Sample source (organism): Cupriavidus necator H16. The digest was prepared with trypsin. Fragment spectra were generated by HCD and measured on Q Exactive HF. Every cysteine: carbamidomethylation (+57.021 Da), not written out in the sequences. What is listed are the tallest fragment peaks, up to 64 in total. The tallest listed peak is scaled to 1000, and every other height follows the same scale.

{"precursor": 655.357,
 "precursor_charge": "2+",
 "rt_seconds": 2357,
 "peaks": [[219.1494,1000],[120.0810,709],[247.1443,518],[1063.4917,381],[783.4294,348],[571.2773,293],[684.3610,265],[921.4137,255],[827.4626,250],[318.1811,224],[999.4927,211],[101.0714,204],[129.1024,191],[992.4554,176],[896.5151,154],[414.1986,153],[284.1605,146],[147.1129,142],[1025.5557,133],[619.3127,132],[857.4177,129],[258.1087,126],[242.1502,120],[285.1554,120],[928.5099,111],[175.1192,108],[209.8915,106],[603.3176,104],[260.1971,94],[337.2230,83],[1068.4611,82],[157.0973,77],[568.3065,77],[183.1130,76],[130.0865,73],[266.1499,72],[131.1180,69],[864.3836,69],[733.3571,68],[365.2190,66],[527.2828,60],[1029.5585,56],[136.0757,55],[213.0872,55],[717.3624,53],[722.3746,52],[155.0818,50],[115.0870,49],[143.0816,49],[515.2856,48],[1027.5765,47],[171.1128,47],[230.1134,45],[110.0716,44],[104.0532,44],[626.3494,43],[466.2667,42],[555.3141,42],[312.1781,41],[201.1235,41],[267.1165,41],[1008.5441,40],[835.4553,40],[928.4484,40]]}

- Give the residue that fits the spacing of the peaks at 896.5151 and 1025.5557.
  Gap of 129.0406 observed, consistent with residue mass 129.0426 for glutamate (E).

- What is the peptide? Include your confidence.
  GVQEIVIGMAHR (confidence 99%)

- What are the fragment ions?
  y1 +R at 175.1192 | y2 +H at 312.1781 | y5 +GMA at 571.2773 | y6 +I at 684.3610 | y7 +V at 783.4294 | y8 +I at 896.5151 | y9 +E at 1025.5557 | b2 +GV at 157.0973 | b3 +Q at 285.1554 | b4 +E at 414.1986 | b5 +I at 527.2828 | b6 +V at 626.3494 | b11^2 at 568.3065 | a2 at 129.1024 | imm(Q) at 101.0714 | imm(M) at 104.0532 | imm(H) at 110.0716
Another precursor seems to contribute: FVAAGMNPM(+15.99)DLK, charge 2, m/z 655.32; its peaks: y1 at 147.1129 | b2 at 247.1443 | y2 at 260.1971 | b3 at 318.1811 | y5 at 619.3127 | y6 at 733.3571 | y8 at 921.4137 | y9 at 992.4554 | y10 at 1063.4917